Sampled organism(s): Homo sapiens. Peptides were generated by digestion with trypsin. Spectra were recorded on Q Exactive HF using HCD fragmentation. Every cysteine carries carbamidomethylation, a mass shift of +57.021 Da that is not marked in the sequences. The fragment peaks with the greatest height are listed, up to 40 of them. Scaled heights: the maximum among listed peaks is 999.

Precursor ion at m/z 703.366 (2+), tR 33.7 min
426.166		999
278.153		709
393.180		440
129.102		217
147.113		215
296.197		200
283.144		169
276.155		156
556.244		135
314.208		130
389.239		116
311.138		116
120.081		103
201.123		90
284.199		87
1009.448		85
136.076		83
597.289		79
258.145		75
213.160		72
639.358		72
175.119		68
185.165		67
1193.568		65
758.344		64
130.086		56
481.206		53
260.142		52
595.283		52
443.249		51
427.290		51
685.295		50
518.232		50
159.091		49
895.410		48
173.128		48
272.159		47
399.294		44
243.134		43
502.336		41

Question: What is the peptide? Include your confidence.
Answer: VIAINHYGESFR
Confidence: 99%

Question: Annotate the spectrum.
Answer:
120.081 → immonium F
136.076 → immonium Y
175.119 → y1
185.165 → a2
213.160 → b2
284.199 → b3
595.283 → y5
597.289 → y10(2+)
758.344 → y6
895.410 → y7
1009.448 → y8
1193.568 → y10

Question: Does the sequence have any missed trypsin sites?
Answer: No site was missed.

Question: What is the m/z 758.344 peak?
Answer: The identity of the m/z 758.344 peak is y6: the last 6 residues (YGESFR), charge 1+.

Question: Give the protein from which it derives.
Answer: Cell adhesion molecule-related/down-regulated by oncogenes (CDON, Q4KMG0), residues 795 to 806.

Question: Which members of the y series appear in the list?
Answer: y1, y5, y6, y7, y8 and y10.